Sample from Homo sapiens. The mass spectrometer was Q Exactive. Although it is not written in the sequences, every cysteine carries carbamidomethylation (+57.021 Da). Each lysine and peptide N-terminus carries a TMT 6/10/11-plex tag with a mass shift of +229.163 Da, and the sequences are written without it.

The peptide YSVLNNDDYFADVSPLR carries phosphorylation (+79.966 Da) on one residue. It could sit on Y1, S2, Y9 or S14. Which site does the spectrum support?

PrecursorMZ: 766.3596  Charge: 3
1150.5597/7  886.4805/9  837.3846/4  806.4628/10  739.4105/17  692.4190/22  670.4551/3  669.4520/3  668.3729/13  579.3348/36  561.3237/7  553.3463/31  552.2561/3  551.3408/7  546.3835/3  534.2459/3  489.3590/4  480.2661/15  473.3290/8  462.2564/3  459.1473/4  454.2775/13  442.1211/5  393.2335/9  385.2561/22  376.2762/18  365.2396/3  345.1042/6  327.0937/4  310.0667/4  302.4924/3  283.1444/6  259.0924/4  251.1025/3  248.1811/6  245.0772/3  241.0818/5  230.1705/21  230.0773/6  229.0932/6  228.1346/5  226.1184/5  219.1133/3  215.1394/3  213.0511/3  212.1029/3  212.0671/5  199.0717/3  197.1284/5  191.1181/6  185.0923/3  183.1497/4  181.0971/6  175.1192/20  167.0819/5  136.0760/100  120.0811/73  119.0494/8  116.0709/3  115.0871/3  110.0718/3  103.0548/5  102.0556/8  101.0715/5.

The answer is S14, corresponding to YSVLNNDDYFADVS(+79.97)PLR. A fit to y4 at 552.2561 and y7 at 837.3846 is obtained with S14 and not with Y9. Evidence: b2 at 480.2661, b3 at 579.3348 and b4 at 692.4190. Fits S14. Does not fit S2. The assignment to S14 agrees with b2 at 480.2661, b3 at 579.3348 and b4 at 692.4190, while the assignment to Y1 does not.

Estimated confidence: confident
Fragment assignments: 120.0811 immonium F; 136.0760 immonium Y; 175.1192 y1; 191.1181 FA-28 internal; 219.1133 FA internal; 228.1346 LN internal; 229.0932 NN internal; 230.0773 ND internal; 230.1705 whole tag; 345.1042 NDD internal; 365.2396 a1; 385.2561 y3; 393.2335 b1; 454.2775 y4-98; 459.1473 NNDD internal; 462.2564 b2-18; 480.2661 b2; 534.2459 y4-18; 551.3408 a3; 552.2561 y4; 553.3463 y5-98; 561.3237 b3-18; 579.3348 b3; 668.3729 y6-98; 692.4190 b4; 739.4105 y7-98; 806.4628 b5; 837.3846 y7; 886.4805 y8-98; 1150.5597 b8